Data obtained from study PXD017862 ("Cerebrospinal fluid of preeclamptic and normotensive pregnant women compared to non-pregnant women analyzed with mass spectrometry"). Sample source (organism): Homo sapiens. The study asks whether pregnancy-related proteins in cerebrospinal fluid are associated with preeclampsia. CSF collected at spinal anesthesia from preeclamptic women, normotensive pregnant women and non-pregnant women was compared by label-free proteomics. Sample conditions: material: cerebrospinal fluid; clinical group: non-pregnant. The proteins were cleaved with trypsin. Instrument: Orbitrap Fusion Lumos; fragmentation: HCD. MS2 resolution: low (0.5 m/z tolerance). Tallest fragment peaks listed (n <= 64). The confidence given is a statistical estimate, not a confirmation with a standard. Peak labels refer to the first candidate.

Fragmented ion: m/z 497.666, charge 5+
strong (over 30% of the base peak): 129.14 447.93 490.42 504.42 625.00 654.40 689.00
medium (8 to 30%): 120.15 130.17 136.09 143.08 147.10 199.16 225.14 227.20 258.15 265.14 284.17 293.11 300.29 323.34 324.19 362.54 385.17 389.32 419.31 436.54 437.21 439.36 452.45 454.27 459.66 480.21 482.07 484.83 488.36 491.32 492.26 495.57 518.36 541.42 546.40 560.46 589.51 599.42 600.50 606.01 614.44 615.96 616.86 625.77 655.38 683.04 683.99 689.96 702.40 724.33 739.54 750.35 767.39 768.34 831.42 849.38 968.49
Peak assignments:
y1-H2O+: 129.14
y1+: 147.10
y6++: 323.34
b7++: 419.31
b8++: 447.93
b9++: 504.42
y10++: 541.42
y5+: 546.40
b11++: 589.51
y11++: 606.01
y12++: 654.40
y13++: 683.04
b13++: 702.40
b6+: 724.33
y14++: 739.54
y8+: 831.42
y9+: 968.49
ID: KAEEEHLGILGPQ(deam)LHADVGDKVK
Probability correct: 0.98
Next best: -
PTMs: deamidation on Q13
Calculated monoisotopic mass: 2483.3020 Da
Matched intensity: 37%
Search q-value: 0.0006
Measured neutral mass: 2483.294 Da